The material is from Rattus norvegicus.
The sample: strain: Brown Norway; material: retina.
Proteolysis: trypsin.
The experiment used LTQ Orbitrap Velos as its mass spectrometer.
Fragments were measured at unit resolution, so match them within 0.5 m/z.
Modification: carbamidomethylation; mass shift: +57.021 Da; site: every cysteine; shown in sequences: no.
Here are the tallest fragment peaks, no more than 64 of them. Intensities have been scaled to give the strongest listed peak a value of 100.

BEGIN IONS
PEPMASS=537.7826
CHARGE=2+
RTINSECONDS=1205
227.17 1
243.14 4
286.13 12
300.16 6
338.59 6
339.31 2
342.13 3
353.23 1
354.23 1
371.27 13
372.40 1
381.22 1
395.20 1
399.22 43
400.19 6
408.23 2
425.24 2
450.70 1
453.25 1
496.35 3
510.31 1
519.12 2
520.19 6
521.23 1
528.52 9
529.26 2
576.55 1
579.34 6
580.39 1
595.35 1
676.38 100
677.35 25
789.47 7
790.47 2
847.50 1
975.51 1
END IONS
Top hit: VGELPPGSYR, probability 99%
Modified residues: none
Formula: C48H75N13O15
Mass error: +0.1 ppm
Explained intensity: 84%
Bonds covered: 4 of 9
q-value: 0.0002
From protein: Beta-crystallin B1 (Crybb1, P02523)
Position in protein: 49-58
Organism: Rattus norvegicus
Explained peaks:
b3 286.13
y6++ 338.59
a4 371.27
b4 399.22
b4 iso1 400.19
y3 425.24
b5 496.35
precursor-H2O++ 528.52
y5 579.34
y5 iso1 580.39
y6 676.38
y6 iso1 677.35
y7 789.47
y7 iso1 790.47